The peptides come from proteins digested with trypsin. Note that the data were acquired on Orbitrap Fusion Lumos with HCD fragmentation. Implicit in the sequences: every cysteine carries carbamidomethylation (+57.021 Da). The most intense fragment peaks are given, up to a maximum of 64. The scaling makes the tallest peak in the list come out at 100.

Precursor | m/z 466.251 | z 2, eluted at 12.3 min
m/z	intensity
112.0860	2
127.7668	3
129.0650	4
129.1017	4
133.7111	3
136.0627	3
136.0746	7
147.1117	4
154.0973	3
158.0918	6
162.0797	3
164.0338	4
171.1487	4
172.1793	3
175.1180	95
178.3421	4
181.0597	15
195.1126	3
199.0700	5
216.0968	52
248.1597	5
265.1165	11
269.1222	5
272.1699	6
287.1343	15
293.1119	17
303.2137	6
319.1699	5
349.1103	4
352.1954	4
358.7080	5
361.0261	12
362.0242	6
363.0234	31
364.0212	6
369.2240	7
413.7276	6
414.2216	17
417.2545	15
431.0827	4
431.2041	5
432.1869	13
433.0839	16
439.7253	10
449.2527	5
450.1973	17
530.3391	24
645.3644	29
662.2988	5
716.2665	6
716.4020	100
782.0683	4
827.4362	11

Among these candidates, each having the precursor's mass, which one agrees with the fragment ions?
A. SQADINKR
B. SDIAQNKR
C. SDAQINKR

A, sequence SQADINKR.

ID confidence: almost certain
Fragment assignments: 175.12: y1 | 303.21: y2 | 417.25: y3 | 530.34: y4 | 645.36: y5 | 716.40: y6 | 358.71: y6(2+) | 216.10: b2 | 287.13: b3 | 158.09: y1-17 | 827.44: y7-17 | 413.73: y7-18(2+) | 414.22: y7-17(2+) | 199.07: b2-17 | 269.12: b3-18 | 112.09: R-17 immonium